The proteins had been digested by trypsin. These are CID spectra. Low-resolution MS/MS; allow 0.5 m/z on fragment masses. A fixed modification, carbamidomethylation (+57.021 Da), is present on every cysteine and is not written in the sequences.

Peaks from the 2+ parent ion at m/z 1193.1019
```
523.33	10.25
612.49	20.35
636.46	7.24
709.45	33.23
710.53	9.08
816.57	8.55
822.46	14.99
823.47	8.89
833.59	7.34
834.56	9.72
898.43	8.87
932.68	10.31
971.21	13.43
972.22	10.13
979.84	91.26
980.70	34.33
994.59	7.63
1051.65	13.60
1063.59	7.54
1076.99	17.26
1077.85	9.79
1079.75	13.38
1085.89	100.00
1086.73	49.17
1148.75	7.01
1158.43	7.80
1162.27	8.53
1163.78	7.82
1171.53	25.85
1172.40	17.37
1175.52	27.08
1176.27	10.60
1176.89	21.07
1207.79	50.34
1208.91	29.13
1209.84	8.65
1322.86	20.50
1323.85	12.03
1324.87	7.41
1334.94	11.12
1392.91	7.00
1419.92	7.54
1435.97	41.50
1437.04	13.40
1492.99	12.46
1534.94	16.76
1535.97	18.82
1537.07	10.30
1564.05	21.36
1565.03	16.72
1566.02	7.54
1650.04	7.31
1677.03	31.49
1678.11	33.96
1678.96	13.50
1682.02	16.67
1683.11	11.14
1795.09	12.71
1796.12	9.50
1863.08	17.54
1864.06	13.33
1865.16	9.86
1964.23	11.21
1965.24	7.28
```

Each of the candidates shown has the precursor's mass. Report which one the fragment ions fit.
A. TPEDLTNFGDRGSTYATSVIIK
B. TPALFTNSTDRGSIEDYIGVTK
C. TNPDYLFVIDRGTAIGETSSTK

C fits best.

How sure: near certain
Marked peaks: 523.33 is y5; 709.45 is y7; 710.53 is y7 isotope; 822.46 is y8; 823.47 is y8 isotope; 833.59 is b7-H2O; 834.56 is b7-NH3; 898.43 is y17(2+); 932.68 is b8-H2O; 979.84 is y18(2+); 994.59 is y10; 1051.65 is y11; 1063.59 is b9; 1085.89 is y20(2+); 1207.79 is y12; 1208.91 is y12 isotope; 1322.86 is y13; 1323.85 is y13 isotope; 1334.94 is b11; 1435.97 is y14; 1437.04 is y14 isotope; 1492.99 is b13; 1534.94 is y15; 1535.97 is a14; 1564.05 is b14; 1565.03 is b14 isotope; 1677.03 is b15; 1678.11 is b15 isotope; 1682.02 is y16; 1683.11 is y16 isotope; 1795.09 is y17; 1796.12 is y17 isotope; 1863.08 is b17; 1864.06 is b17 isotope; 1964.23 is b18; 1965.24 is b18 isotope